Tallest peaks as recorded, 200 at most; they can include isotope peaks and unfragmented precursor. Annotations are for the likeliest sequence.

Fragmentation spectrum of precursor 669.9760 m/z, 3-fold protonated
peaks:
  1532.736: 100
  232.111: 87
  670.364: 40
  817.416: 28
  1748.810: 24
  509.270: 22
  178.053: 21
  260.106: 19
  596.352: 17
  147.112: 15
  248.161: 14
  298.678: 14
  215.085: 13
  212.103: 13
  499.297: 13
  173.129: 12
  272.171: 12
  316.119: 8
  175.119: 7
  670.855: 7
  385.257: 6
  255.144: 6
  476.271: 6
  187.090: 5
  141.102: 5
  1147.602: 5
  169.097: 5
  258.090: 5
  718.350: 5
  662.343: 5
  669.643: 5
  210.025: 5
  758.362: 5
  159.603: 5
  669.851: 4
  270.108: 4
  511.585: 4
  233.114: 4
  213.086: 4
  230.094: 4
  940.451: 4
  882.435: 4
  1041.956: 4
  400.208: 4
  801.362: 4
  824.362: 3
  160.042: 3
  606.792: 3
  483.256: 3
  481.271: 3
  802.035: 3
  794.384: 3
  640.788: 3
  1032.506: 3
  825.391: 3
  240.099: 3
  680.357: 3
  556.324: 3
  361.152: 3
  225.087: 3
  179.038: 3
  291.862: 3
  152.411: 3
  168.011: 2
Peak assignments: y1 +K at 147.11, y2 +T at 248.16, y4 +DI at 476.27, y8 2+ at 481.27, y10 +AD at 1147.60, y12 2+ +C(cam)Q at 718.35, y13 +P at 1532.74, y15 +TD at 1748.81, b2 +C(cam)V at 260.11, b3 +T at 361.15, y13-NH3 2+ at 758.36, a2 at 232.11, internal DP at 213.09, internal PC(cam)-CO at 230.09, internal PC(cam) at 258.09, a2 isotope at 233.11
Possible identities:
#1 C(cam)VTDPC(cam)QADTIRN(deam)DITK: 95%
Elemental formula: C80H134N24O32S2; Error: +1.2 ppm; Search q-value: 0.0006; Species: Homo sapiens; Measured neutral mass: 2006.906 Da; Residues the ladder does not order: C1-V2, C6-Q7, A8-D9, T10-N13, D14-I15

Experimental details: Source species: Homo sapiens. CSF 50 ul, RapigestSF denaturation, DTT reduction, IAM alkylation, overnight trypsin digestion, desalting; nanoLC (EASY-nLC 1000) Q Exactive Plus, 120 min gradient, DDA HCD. Conditions of this sample: material: cerebrospinal fluid. Proteolytic enzyme: trypsin. Note that fragments of known charge are reported as if singly charged.